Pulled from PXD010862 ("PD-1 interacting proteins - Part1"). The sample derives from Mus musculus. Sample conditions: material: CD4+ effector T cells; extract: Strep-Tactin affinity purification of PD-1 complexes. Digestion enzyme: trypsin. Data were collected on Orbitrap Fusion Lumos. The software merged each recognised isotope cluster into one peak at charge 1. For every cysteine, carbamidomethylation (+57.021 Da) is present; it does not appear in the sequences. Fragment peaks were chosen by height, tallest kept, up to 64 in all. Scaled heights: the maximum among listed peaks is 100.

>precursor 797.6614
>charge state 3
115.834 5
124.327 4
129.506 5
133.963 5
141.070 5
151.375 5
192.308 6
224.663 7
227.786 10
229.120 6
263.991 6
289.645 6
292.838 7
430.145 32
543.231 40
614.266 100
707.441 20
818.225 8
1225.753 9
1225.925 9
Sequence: EVWWDWELAGSECEGCSYK
How sure: weak
Precursor neutral mass: 2389.962 Da
Assignments: 229.12: b2+, 614.27: y5+